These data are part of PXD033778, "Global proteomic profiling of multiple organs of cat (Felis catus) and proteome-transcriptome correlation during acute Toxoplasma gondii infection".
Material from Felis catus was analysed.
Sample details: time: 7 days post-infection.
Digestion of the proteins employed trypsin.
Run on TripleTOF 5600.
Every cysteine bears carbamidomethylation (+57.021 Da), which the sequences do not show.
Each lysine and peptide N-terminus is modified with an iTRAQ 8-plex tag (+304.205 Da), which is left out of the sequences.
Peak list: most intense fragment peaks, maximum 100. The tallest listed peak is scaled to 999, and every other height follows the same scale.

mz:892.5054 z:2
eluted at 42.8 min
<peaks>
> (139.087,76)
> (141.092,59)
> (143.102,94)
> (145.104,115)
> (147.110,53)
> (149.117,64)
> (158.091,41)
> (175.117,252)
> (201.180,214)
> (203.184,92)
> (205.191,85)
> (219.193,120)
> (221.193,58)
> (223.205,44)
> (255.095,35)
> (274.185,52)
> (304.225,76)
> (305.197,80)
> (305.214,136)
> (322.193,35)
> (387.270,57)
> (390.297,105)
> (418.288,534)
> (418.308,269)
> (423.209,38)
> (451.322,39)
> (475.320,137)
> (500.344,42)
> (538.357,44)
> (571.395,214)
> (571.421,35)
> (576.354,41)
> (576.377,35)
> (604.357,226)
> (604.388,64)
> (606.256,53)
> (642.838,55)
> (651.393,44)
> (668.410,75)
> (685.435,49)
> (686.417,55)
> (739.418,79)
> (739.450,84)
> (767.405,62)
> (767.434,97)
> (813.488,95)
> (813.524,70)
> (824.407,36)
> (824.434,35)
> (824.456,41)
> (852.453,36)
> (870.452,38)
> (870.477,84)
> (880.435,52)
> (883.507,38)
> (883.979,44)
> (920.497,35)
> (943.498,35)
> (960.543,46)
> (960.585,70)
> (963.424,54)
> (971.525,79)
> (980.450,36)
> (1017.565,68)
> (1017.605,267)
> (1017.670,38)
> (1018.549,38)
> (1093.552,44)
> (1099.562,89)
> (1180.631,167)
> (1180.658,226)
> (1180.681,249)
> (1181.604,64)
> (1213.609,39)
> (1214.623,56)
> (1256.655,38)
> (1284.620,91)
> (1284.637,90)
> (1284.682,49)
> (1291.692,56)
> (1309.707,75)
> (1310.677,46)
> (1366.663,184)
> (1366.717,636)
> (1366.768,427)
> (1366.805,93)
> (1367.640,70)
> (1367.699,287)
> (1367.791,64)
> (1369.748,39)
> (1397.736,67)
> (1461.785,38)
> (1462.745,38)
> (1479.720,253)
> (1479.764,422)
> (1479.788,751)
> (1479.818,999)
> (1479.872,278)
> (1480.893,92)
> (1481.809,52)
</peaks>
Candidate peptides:
1) LGEYGFQNALLVR 0.50
2) LGEYGFQNALIVR 0.50
Peak labels for the first candidate: 175.117 = y1; 274.185 = y2; 387.270 = y3; 571.395 = y5; 685.435 = y6; 813.488 = y7; 1017.565 = y9; 1180.658 = y10; 1309.707 = y11; 1366.717 = y12; 475.320 = b2; 604.357 = b3; 767.434 = b4; 824.456 = b5; 971.525 = b6; 1099.562 = b7; 1213.609 = b8; 1284.637 = b9; 1397.736 = b10; 158.091 = y1-NH3; 668.410 = y6-NH3; 1291.692 = y11-H2O; 390.297 = a1; 576.377 = a3; 1256.655 = a9; 1369.748 = a10; 883.507 = prec-H2O++; 883.979 = prec-NH3++; 305.214 = intact tag; 1214.623 = b8 iso1